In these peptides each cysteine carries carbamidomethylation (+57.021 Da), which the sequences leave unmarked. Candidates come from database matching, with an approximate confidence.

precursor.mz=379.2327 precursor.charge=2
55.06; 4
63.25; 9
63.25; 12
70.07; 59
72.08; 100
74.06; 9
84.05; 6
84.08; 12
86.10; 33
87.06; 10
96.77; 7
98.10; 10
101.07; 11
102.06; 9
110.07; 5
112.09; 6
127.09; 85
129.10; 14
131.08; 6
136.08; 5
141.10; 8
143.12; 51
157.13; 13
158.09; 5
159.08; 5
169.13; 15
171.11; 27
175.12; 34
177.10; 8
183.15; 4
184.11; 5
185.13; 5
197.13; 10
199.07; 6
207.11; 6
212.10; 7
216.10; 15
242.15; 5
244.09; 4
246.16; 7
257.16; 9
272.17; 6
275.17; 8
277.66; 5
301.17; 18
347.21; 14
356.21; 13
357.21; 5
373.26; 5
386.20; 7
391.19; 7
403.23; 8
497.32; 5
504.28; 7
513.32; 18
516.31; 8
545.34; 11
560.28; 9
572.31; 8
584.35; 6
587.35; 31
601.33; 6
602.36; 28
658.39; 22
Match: VAAIQGAK [leaning]
Observed mass: 756.451 Da
Fragment assignments: y3 at 275.17 | y4 at 403.23 | y5 at 516.31 | y6 at 587.35 | y7 at 658.39 | b2 at 171.11 | b3 at 242.15 | y1-H2O at 129.10 | y3-H2O at 257.16 | y4-NH3 at 386.20 | a2 at 143.12 | imm. V at 72.08 | imm. Q-NH3 at 84.05 | imm. K-NH3 at 84.08 | imm. L/I at 86.10 | imm. Q at 101.07

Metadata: Sample details: organism: Synechococcus; treatment: cyanophage infection. The peptides come from proteins digested with trypsin. The measurements used Q Exactive as the mass spectrometer and HCD for fragmentation.